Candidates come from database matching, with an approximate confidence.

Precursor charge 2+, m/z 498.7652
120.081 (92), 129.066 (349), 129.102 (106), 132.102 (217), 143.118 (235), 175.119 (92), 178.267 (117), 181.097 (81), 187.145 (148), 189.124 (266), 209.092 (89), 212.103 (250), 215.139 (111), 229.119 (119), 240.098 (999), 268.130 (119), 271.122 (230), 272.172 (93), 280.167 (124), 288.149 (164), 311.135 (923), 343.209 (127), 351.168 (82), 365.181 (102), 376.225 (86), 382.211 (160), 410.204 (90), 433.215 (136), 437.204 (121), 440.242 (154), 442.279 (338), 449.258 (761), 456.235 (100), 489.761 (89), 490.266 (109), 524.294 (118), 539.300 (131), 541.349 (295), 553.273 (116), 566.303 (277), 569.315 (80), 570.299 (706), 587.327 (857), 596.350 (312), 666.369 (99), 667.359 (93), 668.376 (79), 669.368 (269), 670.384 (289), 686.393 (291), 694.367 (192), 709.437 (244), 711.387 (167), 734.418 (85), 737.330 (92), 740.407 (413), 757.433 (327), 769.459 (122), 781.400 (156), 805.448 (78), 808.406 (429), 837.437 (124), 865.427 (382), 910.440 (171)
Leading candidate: (-17.03)-QQAVRQNGL
ID confidence: very strong
PTMs: cyclisation to pyroglutamate on the N-terminus | Error: +1.0 ppm | Cleavages seen: 7 of 8 | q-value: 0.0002 | Protein's organism: Homo sapiens
Labelled peaks: {"y(1)": 132.102, "y(2)": 189.124, "y(5)": 587.327, "y(6)": 686.393, "y(7)": 757.433, "b(2)": 240.098, "b(3)": 311.135, "b(4)": 410.204, "b(5)": 566.303, "b(6)": 694.367, "b(7)": 808.406, "b(8)": 865.427, "b(8)^2": 433.215, "y(5)-17": 570.299, "y(6)-17": 669.368, "y(7)-17": 740.407, "a(2)": 212.103, "a(4)": 382.211, "a(6)": 666.369, "a(8)": 837.437, "prec-18^2": 489.761, "int RQNG": 456.235, "prec-18^2 13C": 490.266}

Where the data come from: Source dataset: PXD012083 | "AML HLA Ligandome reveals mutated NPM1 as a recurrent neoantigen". Sample origin: Homo sapiens. The sample: clinical group: acute myeloid leukemia; extract: HLA-bound peptides (immunoprecipitation). No protease was used to prepare these peptides. Fragmentation used: HCD.